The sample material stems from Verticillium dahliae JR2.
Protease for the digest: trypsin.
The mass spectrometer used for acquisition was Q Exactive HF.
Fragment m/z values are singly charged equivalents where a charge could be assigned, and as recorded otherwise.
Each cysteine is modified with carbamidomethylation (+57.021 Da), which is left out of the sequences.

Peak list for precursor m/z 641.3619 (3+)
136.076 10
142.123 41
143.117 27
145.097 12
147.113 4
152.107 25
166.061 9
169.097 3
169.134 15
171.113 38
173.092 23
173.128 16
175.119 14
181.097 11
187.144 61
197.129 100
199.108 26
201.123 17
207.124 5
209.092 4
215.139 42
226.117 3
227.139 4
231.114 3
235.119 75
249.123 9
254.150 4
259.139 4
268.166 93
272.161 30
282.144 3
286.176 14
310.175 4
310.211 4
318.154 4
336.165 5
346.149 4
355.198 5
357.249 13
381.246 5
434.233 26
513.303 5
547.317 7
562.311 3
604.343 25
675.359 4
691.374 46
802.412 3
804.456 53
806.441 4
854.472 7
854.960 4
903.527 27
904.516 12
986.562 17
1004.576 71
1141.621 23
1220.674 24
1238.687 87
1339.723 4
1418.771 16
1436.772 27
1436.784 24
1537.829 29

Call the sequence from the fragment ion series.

The precursor sits at m/z 641.3619 with charge 3+, so the neutral mass is 1921.064 Da.

y series from the C-terminal end, starting value H2O + H+ (19.018):
y1 175.119: +156.101 = R
y(n) 434.233: +259.114 = possibly C(+57.02) + V, or M + Q
y(n) 547.317: +113.084 = L/I
y(n) 604.343: +57.026 = G
y(n) 691.374: +87.031 = S
y(n) 804.456: +113.082 = L/I
y(n) 903.527: +99.071 = V
y(n) 1004.576: +101.049 = T
y(n) 1141.621: +137.045 = H
y(n) 1238.687: +97.066 = P
y(n) 1339.723: +101.036 = T
y(n) 1436.784: +97.061 = P
y(n) 1537.829: +101.045 = T
MH+ - last y ion: 384.24 = an unassigned stretch

b series read N-terminus first; origin at a proton (1.007):
b2 215.139: +214.132 = possibly L/I + T
b3 286.176: +71.037 = A

From b 286.176, y 1537.829 and the neutral mass: 99.07 = V

What the steps support is [214.132]AVTPTPHTVLSGL[259.114]R; they leave the rest open. Any L could be I.

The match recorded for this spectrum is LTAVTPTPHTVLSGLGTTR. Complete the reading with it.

LT accounts for the 214.132 gap (calc. 214.132).
GTT accounts for the 259.114 gap (calc. 259.117).
Total: 1921.063 Da calculated, 1921.064 Da from the precursor.

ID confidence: 99%
Matched peaks:
ion	m/z
internal AV-28	143.117
internal TA-28	145.097
internal AV	171.113
internal TA	173.092
internal VT-28	173.128
y1	175.119
internal TP-18	181.097
a2	187.144
b2-18	197.129
internal TP	199.108
internal VT	201.123
internal PH-28	207.124
b2	215.139
internal PH	235.119
internal TAV-18	254.150
y2-17	259.139
b3-18	268.166
internal TAV	272.161
b3	286.176
internal TPH-18	318.154
internal TPH	336.165
y4	434.233
y5	547.317
y11-18^2+	562.311
y6	604.343
y7	691.374
y8	804.456
y17^2+	854.472
y9	903.527
y10-18	986.562
y10	1004.576
y11	1141.621
y12-18	1220.674
y12	1238.687
y13	1339.723
y14-18	1418.771
y14	1436.784
y15	1537.829